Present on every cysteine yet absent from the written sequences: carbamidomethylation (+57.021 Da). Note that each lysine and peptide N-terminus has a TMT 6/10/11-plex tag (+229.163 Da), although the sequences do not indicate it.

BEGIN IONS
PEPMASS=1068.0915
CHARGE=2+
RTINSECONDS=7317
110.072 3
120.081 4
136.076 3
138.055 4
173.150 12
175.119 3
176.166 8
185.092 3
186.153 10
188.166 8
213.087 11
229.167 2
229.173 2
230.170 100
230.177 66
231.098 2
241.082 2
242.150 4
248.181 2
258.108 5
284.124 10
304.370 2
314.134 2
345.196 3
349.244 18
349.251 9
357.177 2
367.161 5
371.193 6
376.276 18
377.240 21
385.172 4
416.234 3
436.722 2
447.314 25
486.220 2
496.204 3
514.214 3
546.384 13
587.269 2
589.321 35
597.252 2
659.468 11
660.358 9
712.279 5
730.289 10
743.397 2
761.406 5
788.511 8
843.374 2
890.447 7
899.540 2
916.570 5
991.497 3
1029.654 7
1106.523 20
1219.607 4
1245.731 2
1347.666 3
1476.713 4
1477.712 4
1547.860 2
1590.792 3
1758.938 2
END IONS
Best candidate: FPDATETDLQELVAK, probability 0.99
Mods: only the fixed ones | Elemental formula: C90[13C]8H157N19[15N]2O31 | Calculated monoisotopic mass: 2134.1563 Da | Error: +5.7 ppm | Share of listed intensity explained: 68% | Bond coverage: 13 of 14 | From protein: Vitamin D-binding protein (GC, Q3MHN5) | Protein positions: 429-443 | Stretches of unproven order: P2-D3
Peak assignments: {"120.081": "immonium F", "185.092": "int. PD-CO", "213.087": "int. PD", "230.170": "tag ion", "231.098": "int. TE", "242.150": "int. LQ", "258.108": "int. QE", "284.124": "int. PDA", "349.244": "a_1", "357.177": "int. DLQ", "371.193": "int. LQE", "376.276": "y_1", "377.240": "b_1", "385.172": "int. PDAT", "447.314": "y_2", "486.220": "int. DLQE", "514.214": "int. PDATE", "546.384": "y_3", "589.321": "b_3", "659.468": "y_4", "660.358": "b_4", "743.397": "b_5-H2O", "761.406": "b_5", "788.511": "y_5", "890.447": "b_6", "899.540": "y_6-NH3", "916.570": "y_6", "991.497": "b_7", "1029.654": "y_7", "1106.523": "b_8", "1219.607": "b_9", "1245.731": "y_9", "1347.666": "b_10", "1476.713": "b_11", "1477.712": "b_11 iso1", "1758.938": "y_14"}

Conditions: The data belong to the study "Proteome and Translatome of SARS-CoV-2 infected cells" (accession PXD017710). Sample: Homo sapiens. Conditions of this sample: run type: fraction series; material: cells; fraction: 4. The digestion used trypsin. The instrument in this experiment was Q Exactive HF; ions were fragmented by HCD.